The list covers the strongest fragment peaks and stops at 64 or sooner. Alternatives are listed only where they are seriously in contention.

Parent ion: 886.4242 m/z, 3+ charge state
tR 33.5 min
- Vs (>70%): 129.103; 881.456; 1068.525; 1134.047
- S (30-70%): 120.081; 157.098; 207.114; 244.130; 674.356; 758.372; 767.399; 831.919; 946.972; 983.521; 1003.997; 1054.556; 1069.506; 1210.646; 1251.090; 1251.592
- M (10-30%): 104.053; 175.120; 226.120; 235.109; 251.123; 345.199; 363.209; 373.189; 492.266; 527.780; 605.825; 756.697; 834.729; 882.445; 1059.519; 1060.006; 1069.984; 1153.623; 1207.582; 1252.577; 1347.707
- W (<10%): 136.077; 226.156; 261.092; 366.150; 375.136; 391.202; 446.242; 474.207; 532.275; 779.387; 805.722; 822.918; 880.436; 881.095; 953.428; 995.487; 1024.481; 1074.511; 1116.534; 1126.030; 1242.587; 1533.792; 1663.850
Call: no peptide assigned

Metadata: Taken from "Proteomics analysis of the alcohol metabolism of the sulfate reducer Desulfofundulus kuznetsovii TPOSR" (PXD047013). The biological source of the sample is Desulfofundulus sp. TPOSR. The sample: strain: TPOSR (DSM 110707); genome: GCF_011393055.1; material: cells; treatment: lactate (20 mM) as electron donor; time: mid-exponential phase. Proteins were digested with trypsin. For these measurements the instrument was Orbitrap Exploris 480 and fragmentation was done by HCD.